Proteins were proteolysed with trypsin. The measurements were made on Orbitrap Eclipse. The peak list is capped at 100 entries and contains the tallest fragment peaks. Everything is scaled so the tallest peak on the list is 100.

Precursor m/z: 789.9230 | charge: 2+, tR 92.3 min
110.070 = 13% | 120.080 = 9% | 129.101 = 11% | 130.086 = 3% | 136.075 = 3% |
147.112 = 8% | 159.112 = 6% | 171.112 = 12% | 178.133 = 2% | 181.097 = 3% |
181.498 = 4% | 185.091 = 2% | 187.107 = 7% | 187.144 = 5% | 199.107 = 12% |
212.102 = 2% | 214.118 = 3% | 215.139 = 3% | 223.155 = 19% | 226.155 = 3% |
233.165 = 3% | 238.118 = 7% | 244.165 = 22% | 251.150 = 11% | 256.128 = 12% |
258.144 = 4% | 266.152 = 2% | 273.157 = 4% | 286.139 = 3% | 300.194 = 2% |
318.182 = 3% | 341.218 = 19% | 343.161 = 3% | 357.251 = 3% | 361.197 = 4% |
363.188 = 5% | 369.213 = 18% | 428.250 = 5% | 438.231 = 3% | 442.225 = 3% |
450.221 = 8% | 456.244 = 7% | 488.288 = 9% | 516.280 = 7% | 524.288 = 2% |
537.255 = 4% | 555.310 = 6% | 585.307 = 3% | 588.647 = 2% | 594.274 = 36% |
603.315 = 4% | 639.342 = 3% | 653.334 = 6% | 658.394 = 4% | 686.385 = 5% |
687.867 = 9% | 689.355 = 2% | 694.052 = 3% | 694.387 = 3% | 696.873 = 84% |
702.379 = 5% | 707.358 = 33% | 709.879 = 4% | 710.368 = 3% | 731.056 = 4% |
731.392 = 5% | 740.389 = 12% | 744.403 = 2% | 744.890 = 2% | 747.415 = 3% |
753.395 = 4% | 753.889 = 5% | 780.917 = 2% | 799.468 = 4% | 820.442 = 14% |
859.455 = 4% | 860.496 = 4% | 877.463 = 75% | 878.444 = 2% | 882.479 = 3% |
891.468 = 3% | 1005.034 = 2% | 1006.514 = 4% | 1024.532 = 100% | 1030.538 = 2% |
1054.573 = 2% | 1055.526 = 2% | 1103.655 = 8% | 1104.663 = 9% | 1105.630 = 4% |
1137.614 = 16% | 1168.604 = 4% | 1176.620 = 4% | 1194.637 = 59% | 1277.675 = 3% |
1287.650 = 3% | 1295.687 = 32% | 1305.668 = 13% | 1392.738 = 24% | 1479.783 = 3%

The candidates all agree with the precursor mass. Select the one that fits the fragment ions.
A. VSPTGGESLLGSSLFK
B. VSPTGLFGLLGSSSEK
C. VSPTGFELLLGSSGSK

Selected: B, VSPTGLFGLLGSSSEK.

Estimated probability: 0.99
Peak labels: 120.080 F immonium | 129.101 y1-H2O | 130.086 y1-NH3 | 147.112 y1 | 159.112 a2 | 171.112 int GL | 181.097 int PT-H2O | 185.091 int SP | 187.107 b2 | 199.107 int PT | 238.118 int PTG-H2O | 256.128 int PTG | 258.144 y2-H2O | 266.152 b3-H2O | 286.139 int SPT | 318.182 int GLF | 341.218 int GLLG | 343.161 int SPTG | 363.188 y3 | 369.213 int PTGL | 442.225 b5 | 450.221 y4 | 516.280 int PTGLF | 537.255 y5 | 555.310 b6 | 594.274 y6 | 639.342 y13-H2O++ | 687.867 y14-H2O++ | 696.873 y14++ | 702.379 b7 | 707.358 y7 | 740.389 y15++ | 780.917 prec-H2O++ | 820.442 y8 | 859.455 y9-H2O | 877.463 y9 | 1006.514 y10-H2O | 1024.532 y10 | 1137.614 y11 | 1176.620 y12-H2O | 1194.637 y12 | 1277.675 y13-H2O | 1295.687 y13 | 1392.738 y14 | 1479.783 y15